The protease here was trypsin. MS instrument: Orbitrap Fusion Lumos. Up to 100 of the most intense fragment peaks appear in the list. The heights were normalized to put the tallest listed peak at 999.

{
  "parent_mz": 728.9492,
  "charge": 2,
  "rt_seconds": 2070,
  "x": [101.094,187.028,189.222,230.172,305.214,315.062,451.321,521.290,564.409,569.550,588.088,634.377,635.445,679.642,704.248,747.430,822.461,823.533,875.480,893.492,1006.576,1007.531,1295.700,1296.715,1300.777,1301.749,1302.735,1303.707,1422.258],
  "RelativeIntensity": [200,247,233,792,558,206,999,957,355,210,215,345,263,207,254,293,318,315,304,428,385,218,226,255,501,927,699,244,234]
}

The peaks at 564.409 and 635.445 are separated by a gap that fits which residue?
Measured gap 71.036 versus residue mass 71.037: a match to alanine (A).

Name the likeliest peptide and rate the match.
(+304.21)-TDISTALK(+304.21) (prob. 98%)

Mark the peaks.
whole tag (305.214) | y1 (451.321) | b2 (521.290) | y2 (564.409) | b3 (634.377) | y3 (635.445) | b5 (822.461) | y5 (823.533) | b6-H2O (875.480) | b6 (893.492) | b7 (1006.576)

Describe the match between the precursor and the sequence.
The theoretical m/z is 728.9470, which gives an error of +3.1 ppm.

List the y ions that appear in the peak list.
y1, y2, y3 and y5.